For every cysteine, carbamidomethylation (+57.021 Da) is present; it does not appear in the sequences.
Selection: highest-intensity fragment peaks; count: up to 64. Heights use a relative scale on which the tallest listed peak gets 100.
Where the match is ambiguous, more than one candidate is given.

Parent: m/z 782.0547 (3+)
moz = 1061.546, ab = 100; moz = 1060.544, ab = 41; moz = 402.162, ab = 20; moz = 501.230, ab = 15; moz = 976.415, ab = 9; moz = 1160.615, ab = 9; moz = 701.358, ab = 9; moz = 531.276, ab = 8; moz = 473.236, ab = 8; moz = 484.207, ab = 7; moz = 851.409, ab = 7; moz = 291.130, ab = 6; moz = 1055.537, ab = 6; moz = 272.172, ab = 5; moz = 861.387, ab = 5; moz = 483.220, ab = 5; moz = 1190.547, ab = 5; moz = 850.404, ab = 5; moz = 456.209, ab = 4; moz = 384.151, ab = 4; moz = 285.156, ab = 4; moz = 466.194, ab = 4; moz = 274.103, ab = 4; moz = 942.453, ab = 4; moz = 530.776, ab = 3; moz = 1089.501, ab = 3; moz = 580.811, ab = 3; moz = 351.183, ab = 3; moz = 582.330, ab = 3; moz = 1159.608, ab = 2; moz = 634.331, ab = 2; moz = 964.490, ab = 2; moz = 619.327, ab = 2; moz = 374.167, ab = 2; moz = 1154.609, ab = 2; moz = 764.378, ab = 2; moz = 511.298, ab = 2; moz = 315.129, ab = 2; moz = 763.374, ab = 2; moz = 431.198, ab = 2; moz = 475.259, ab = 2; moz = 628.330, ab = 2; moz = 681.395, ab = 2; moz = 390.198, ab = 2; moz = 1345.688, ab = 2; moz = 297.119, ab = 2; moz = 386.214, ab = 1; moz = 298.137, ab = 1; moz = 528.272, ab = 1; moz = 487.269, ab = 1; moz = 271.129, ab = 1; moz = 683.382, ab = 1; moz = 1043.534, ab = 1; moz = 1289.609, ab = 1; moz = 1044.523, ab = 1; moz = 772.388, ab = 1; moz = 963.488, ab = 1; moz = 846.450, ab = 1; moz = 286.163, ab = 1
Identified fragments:
475.259 → y5
701.358 → y7 +PE
351.183 → y7^2
861.387 → y8 +C
431.198 → y8^2
976.415 → y9 +D
1089.501 → y10 +L
1190.547 → y11 +T
1289.609 → y12 +V
274.103 → b3 +TGD
942.453 → b10
1055.537 → b11 +L
528.272 → b11^2
1154.609 → b12 +V
628.330 → b13^2 +T
386.214 → y4-H2O
456.209 → b5-H2O
619.327 → b13-H2O^2
Putative peptide: TGDTVKPGDALVTLDCPEAAASR [fairly high, 90%]
Elemental formula: C97H162N28O37S; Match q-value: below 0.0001; Organism: Myxococcus xanthus; Measured neutral mass: 2343.142 Da; Order taken from the database: T1-D3, T4-A10, P17-E18, A19-R23
Probable co-eluting peptide: SEGQVPISEFTNPR, charge 2, m/z 780.88; its peaks: y2 272.172, b4 402.162, b5 501.230, y5 634.331, y6 763.374, y7 850.404, y8 963.488, y9 1060.544, y10 1159.608

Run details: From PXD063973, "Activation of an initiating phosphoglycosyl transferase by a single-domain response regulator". The sample was taken from Myxococcus xanthus DK 1622. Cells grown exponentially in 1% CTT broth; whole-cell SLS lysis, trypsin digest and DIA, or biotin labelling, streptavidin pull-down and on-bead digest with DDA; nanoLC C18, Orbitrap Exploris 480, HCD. Conditions of this sample: strain: DK1622 background; material: cells. enzyme=trypsin. MS instrument: Orbitrap Exploris 480 | fragmentation: HCD.